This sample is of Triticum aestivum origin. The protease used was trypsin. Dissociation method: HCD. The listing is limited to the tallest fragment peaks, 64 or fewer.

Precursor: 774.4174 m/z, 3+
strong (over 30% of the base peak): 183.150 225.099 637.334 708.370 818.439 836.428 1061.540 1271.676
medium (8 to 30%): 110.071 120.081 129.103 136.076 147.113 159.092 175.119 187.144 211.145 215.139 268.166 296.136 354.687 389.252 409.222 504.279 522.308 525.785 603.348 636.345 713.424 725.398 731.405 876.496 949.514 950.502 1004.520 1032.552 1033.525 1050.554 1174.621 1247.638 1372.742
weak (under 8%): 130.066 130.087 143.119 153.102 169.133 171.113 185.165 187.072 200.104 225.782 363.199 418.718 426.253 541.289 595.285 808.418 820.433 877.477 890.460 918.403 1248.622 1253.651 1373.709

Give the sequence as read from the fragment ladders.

The precursor at m/z 774.4174 with charge 3+ has a neutral mass of 2320.230 Da.

The y ions, taken from the C-terminus, build up from water plus a proton (19.018):
y1 175.119: +156.101 = R
y3 389.252: +214.133 = a gap that could be L/I + T
y4 504.279: +115.027 = D
y5 603.348: +99.069 = V
y6 731.405: +128.057 = Q
y7 818.439: +87.034 = S
y8 1004.520: +186.081 = W
y9 1061.540: +57.020 = G
y10 1174.621: +113.081 = L/I
y11 1271.676: +97.055 = P
MH+ minus the last y ion: 1049.56 = unidentified residues

From a start of one proton (1.007), the b ions read from the N-terminal end:
b2 225.099: +224.092 = a gap that could be H + S
b3 296.136: +71.037 = A
b4 409.222: +113.086 = L/I
b5 522.308: +113.086 = L/I
b6 637.334: +115.026 = D
b7 708.370: +71.036 = A
b8 836.428: +128.058 = Q
b9 949.514: +113.086 = L/I
b10 1050.554: +101.040 = T

So far the sequence reads [gap 224.092]ALLDAQLTPLGWSQVD[gap 214.133]R, with masses in place of the unread parts. L = Leu or Ile.

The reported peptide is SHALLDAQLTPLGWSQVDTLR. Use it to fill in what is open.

SH weighs 224.091, for the gap of 224.092.
TL weighs 214.132, for the gap of 214.133.
Calculated mass 2320.218 Da; observed 2320.230 Da.

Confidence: fairly high, 90%
Annotated peaks: y11 1271.676, y9 1061.540, b8 836.428, y7 818.439, int(PL-28) 183.150, b6 637.334, b2 225.099, b7 708.370, b3 296.136, y8 1004.520, y1 175.119, int(PL) 211.145, b4 409.222, y11(2+) 636.345, imm W 159.092, y3 389.252, b5 522.308, y10 1174.621, b9 949.514, b7(2+) 354.687, imm H 110.071, b10-18 1032.552, y6 731.405, int(PLG) 268.166, y5 603.348, b10 1050.554, y4 504.279, int(LT-28) 187.144, int(LT) 215.139, b10(2+) 525.785, b10-17 1033.525, b8(2+) 418.718, int(AQ) 200.104, int(LG) 171.113, int(DA) 187.072, int(LG-28) 143.119